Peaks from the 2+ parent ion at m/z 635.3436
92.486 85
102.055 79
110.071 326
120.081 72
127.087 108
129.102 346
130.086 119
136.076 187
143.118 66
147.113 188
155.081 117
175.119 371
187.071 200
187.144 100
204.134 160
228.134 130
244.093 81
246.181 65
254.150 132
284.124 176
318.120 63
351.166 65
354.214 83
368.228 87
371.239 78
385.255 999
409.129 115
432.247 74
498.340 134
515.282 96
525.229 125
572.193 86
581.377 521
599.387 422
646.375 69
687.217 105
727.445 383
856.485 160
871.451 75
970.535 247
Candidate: EGINEQTIPLR (confident, 99%)
Formula: C54H92N16O19
Error: +0.1 ppm
Share of listed intensity explained: 56%
Bond coverage: 8 of 10
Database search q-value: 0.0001
Neutral mass: 1268.673 Da
Peak identities:
102.055  a1+
175.119  y1+
187.071  b2+
228.134  int. IN
244.093  int. NE
368.228  y3-NH3+
385.255  y3+
498.340  y4+
525.229  b5-H2O+
581.377  y5-H2O+
599.387  y5+
727.445  y6+
856.485  y7+
970.535  y8+

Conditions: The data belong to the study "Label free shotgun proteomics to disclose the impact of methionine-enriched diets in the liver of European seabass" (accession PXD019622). The origin of the sample is Dicentrarchus labrax. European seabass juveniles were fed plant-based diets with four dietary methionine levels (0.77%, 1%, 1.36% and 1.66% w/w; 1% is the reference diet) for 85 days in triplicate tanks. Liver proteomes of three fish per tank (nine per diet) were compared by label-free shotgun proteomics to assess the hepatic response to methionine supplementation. Proteolytic enzyme: trypsin. Instrument of acquisition: Q Exactive.